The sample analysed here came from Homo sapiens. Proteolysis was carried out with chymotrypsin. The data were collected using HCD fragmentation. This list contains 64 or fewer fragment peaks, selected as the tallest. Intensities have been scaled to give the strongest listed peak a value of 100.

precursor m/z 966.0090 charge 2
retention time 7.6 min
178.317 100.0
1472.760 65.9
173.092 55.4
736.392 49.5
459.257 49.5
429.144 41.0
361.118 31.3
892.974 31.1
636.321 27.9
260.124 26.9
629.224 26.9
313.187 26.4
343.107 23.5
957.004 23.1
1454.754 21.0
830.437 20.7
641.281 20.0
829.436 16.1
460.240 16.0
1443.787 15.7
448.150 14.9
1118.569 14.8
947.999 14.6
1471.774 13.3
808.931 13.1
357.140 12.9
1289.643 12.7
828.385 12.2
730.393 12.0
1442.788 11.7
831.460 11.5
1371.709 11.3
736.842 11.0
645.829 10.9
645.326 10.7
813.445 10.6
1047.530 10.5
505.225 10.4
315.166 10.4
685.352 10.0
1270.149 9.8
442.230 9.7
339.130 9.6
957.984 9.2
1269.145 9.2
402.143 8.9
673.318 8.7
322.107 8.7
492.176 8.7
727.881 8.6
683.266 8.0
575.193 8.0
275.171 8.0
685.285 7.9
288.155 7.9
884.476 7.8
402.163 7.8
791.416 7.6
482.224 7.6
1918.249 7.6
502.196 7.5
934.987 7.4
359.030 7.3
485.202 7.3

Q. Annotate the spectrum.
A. 275.17 y2 +KQ, 459.26 y4 +PS, 1047.53 y10, 1118.57 y11 +A, 1442.79 y14 +PVK, 808.93 y16(2+) +SS, 315.17 b3 +KAD, 685.35 b7, 813.45 b8 +K, 884.48 b9 +A, 1371.71 b14, 1472.76 b15 +T, 892.97 b18(2+) +PSK, 442.23 y4-NH3, 1454.75 b15-H2O, 727.88 b15-H2O(2+), 957.00 p-H2O(2+), 313.19 int PSK, 1443.79 y14 M+1

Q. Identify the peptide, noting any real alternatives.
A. KADSSPVKAGVETTTPSKQ (confidence 0.99)

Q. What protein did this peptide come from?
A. Immunoglobulin lambda constant 2 (IGLC2, P0DOY2), residues 43 to 61; number of other genes with the same peptide: 1.

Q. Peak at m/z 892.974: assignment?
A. m/z 892.974 is identified as b18(2+), representing the first 18 residues (KADSSPVKAGVETTTPSK), charge 2+.

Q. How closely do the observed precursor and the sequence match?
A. The theoretical m/z is 966.0076, which gives an error of +1.4 ppm.